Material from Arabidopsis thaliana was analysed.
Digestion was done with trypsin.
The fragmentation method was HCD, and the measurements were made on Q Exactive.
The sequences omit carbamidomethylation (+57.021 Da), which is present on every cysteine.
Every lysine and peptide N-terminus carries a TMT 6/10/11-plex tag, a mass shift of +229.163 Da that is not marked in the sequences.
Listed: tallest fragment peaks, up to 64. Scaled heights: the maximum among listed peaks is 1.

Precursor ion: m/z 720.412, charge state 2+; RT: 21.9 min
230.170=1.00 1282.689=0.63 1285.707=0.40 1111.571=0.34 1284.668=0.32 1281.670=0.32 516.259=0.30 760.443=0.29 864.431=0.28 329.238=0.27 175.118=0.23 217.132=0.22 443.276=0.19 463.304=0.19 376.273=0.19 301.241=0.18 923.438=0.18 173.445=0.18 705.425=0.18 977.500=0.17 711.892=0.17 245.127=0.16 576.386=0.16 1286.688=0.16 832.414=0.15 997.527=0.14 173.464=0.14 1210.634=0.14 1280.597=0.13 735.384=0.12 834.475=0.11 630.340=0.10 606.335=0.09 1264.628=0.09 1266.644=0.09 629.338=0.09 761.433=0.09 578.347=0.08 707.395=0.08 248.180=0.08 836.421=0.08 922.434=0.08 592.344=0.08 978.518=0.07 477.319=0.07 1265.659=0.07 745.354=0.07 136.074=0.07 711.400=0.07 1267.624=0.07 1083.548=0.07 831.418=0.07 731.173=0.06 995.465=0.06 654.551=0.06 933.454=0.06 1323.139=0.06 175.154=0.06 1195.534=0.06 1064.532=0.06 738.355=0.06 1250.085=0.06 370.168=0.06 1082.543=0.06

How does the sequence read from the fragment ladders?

The precursor, m/z 720.412 with charge state 2+, has neutral mass 1438.809 Da.

From the C-terminus, the y series, with water plus one proton (19.018) as its origin:
y1 376.273: +357.255 = K(+229.16)
y2 463.304: +87.031 = S
y3 576.386: +113.082 = L/I
y4 705.425: +129.039 = E
y5 834.475: +129.050 = E
y6 997.527: +163.052 = Y
y7 1111.571: +114.044 = N
Final y -> MH+: 328.25 = V with the terminal +229.16

b-ion series, N-terminus onward, starting at 1.007 (a proton):
b1 329.238: +328.231 = V with the terminal +229.16
b2 443.276: +114.038 = N
b3 606.335: +163.059 = Y
b4 735.384: +129.049 = E
b5 864.431: +129.047 = E
b6 977.500: +113.069 = L/I
b7 1064.532: +87.032 = S
The last b ion falls 357.27 short of MH+ minus water, which corresponds to K(+229.16)

This spectrum was matched to VNYEEISK, which has a computed mass of 1438.807 Da. Note that the steps do not separate L from I.

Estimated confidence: 99%
Identified fragments: 230.170 [intact tag], 1111.571 [y(7)], 864.431 [b(5)], 329.238 [b(1)], 443.276 [b(2)], 463.304 [y(2)], 376.273 [y(1)], 301.241 [a(1)], 705.425 [y(4)], 977.500 [b(6)], 711.892 [prec-NH3 2+], 576.386 [y(3)], 997.527 [y(6)], 735.384 [b(4)], 834.475 [y(5)], 606.335 [b(3)], 578.347 [a(3)], 836.421 [a(5)], 136.074 [Y immonium], 711.400 [prec-H2O 2+], 1064.532 [b(7)]